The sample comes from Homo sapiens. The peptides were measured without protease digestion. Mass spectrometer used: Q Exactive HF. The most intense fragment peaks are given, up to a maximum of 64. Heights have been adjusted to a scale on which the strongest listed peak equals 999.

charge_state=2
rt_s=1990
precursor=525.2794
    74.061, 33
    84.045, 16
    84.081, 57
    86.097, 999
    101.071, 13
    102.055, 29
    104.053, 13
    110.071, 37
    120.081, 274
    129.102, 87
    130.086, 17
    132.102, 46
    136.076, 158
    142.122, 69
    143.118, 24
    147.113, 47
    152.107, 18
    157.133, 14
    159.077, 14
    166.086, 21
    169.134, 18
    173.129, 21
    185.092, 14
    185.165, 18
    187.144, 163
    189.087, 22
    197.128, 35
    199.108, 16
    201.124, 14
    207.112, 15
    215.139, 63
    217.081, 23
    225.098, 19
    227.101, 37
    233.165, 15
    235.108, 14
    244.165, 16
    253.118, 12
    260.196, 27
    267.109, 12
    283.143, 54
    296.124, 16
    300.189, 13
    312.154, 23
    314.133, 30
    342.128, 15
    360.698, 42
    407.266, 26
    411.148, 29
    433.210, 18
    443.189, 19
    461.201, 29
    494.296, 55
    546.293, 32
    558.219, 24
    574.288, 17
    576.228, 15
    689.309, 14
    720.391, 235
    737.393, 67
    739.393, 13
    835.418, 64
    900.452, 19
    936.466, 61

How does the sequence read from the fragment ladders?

Precursor record: m/z 525.2794 | charge 2+ | neutral mass 1048.544 Da.

y ions in order from the C-terminus, measured from water plus a proton (19.018):
y1 147.113: +128.095 = K
y2 260.196: +113.083 = L/I
y3 407.266: +147.070 = F
y4 494.296: +87.030 = S
y6 720.391: +226.095 = possibly E + P (order not shown)
y7 835.418: +115.027 = D
y8 936.466: +101.048 = T
Interval from the last y ion to the full peptide (MH+): 113.09 = L/I

Partial sequence: LTD<226.095>SFLK. I and L are not distinguished.

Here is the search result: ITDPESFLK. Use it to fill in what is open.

PE accounts for the 226.095 gap (calc. 226.095).
Calculated mass 1048.544 Da; observed 1048.544 Da.

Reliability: very high, 99%
Identified fragments:
74.061,imm T
84.045,imm E-H2O
84.081,imm K-NH3
86.097,imm L/I
102.055,imm E
120.081,imm F
129.102,y1-H2O
130.086,y1-NH3
147.113,y1
187.144,a2
189.087,internal TD-CO
197.128,b2-H2O
199.108,internal PE-CO
207.112,internal SF-CO
215.139,b2
217.081,internal TD
227.101,internal PE
235.108,internal SF
260.196,y2
296.124,internal TDP-H2O
312.154,b3-H2O
314.133,internal TDP
342.128,internal DPE
360.698,y6^2+
407.266,y3
461.201,internal PESF
494.296,y4
574.288,internal PESFL
720.391,y6
835.418,y7
936.466,y8